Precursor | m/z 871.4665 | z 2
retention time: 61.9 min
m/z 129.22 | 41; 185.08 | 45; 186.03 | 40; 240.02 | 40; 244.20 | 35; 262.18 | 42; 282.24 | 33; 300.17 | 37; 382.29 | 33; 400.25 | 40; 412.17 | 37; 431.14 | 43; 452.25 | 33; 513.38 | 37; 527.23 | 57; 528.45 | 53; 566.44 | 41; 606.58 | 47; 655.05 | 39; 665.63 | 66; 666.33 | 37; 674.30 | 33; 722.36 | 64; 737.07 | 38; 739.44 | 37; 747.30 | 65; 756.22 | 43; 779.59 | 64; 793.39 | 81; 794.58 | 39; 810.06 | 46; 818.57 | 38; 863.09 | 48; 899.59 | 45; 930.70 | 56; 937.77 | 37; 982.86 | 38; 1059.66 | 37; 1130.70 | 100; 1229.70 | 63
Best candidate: ALSGALVAEHAAFLESR (99%)
Formula: C77H124N22O24
Calculated monoisotopic mass: 1740.9159 Da
Cleavages seen: 9 of 16
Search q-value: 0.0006
Taxon: Methylorubrum extorquens
Peak assignments:
m/z 129.22 | 41 "unassigned"; 185.08 | 45 "b2"; 186.03 | 40 "unassigned"; 240.02 | 40 "unassigned"; 244.20 | 35 "a3"; 262.18 | 42 "y2"; 282.24 | 33 "unassigned"; 300.17 | 37 "unassigned"; 382.29 | 33 "b5-H2O"; 400.25 | 40 "b5"; 412.17 | 37 "unassigned"; 431.14 | 43 "unassigned"; 452.25 | 33 "unassigned"; 513.38 | 37 "b6"; 527.23 | 57 "unassigned"; 528.45 | 53 "unassigned"; 566.44 | 41 "unassigned"; 606.58 | 47 "unassigned"; 655.05 | 39 "unassigned"; 665.63 | 66 "unassigned"; 666.33 | 37 "unassigned"; 674.30 | 33 "unassigned"; 722.36 | 64 "y6"; 737.07 | 38 "unassigned"; 739.44 | 37 "unassigned"; 747.30 | 65 "unassigned"; 756.22 | 43 "unassigned"; 779.59 | 64 "y15²⁺"; 793.39 | 81 "y7"; 794.58 | 39 "y7 13C"; 810.06 | 46 "unassigned"; 818.57 | 38 "unassigned"; 863.09 | 48 "unassigned"; 899.59 | 45 "unassigned"; 930.70 | 56 "y8"; 937.77 | 37 "unassigned"; 982.86 | 38 "unassigned"; 1059.66 | 37 "y9"; 1130.70 | 100 "y10"; 1229.70 | 63 "y11"

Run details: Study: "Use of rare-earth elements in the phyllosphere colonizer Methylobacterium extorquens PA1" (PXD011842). Organism: Methylorubrum extorquens PA1. Conditions of this sample: strain: PA1; material: bacterial cells. Digestion protease: trypsin. The spectra come from Orbitrap Fusion, and fragmentation was by HCD. The fragment scans are low resolution (about ±0.5 m/z).